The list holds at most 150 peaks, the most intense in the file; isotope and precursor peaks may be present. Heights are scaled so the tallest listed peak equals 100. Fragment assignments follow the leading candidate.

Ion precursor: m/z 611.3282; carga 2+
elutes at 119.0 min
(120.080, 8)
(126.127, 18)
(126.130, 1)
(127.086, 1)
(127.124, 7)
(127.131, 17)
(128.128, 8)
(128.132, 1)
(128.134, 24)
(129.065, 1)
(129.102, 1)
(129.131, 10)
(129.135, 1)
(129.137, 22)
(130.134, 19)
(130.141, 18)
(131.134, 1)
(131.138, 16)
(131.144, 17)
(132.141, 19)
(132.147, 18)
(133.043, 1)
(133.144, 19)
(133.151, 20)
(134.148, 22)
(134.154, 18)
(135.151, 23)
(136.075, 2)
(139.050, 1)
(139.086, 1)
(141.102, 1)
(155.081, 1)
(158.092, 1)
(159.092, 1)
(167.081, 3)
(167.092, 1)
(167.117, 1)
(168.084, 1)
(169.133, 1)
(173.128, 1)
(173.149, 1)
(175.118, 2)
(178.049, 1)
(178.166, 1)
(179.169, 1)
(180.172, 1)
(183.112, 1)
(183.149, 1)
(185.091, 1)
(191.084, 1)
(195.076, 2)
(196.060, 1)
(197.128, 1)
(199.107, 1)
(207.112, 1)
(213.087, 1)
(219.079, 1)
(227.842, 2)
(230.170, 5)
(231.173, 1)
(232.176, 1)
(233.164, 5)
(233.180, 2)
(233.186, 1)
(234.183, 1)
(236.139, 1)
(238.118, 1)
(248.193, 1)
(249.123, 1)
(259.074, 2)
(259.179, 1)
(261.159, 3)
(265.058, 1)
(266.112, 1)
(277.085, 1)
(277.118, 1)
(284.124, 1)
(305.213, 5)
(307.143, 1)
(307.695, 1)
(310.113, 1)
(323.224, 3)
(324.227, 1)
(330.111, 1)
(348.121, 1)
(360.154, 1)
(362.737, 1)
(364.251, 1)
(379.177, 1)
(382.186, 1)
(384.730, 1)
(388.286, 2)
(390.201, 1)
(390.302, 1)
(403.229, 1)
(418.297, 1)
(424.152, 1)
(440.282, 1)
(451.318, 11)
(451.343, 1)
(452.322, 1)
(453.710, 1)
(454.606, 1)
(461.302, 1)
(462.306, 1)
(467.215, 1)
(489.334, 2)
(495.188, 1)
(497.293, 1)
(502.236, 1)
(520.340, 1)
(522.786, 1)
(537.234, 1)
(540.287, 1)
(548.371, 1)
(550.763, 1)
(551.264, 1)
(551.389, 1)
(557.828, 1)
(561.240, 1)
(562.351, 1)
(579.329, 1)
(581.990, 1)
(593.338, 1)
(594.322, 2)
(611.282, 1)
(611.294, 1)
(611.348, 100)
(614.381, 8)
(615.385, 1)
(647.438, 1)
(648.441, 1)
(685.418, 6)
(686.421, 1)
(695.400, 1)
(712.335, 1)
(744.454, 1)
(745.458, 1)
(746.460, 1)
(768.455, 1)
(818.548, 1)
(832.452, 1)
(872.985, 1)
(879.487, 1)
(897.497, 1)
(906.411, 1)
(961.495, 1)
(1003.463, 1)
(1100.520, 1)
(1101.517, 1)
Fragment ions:
- 451.318: y1
- 614.381: y2
- 685.418: y3
- 832.452: y4
- 961.495: y5
- 261.159: b2
- 390.201: b3
- 537.234: b4
- 768.455: y4-64
- 897.497: y5-64
- 233.164: a2
- 579.329: precursor-64^2
- 330.111: int. EM(ox)A-18
- 348.121: int. EM(ox)A
- 424.152: int. FEM(ox)
- 495.188: int. FEM(ox)A
- 120.080: imm(F)
- 136.075: imm(Y)
- 305.213: tag ion
- 126.127: tag reporter
- 126.130: tag reporter
- 127.124: tag reporter
- 127.131: tag reporter
- 128.128: tag reporter
- 128.132: tag reporter
- 128.134: tag reporter
- 129.131: tag reporter
- 129.135: tag reporter
- 129.137: tag reporter
- 130.134: tag reporter
- 130.141: tag reporter
- 131.134: tag reporter
- 131.138: tag reporter
- 131.144: tag reporter
- 132.141: tag reporter
- 132.147: tag reporter
- 133.144: tag reporter
- 133.151: tag reporter
- 134.148: tag reporter
- 134.154: tag reporter
- 135.151: tag reporter
- 452.322: y1+i
- 615.385: y2+i
- 686.421: y3+i
Call: LFEM(ox)AYK(tmtpro) (prob. 98%)
Mods: oxidation on M4 and a TMTpro tag on K7 | Molecular formula: C51[13C]7H89N9[15N]2O15S | Protein match: Stress-70 protein, mitochondrial (HSPA9, P38646) | Neutral mass: 1220.642 Da | Stretches of unproven order: L1-F2

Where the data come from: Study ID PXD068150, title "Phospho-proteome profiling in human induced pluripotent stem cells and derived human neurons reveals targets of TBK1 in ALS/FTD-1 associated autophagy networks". The sample was taken from Homo sapiens. Conditions of this sample: method: TMTpro 18-plex, Orbitrap HCD MS2. Proteolytic enzyme: trypsin. Which fragmentation method? HCD.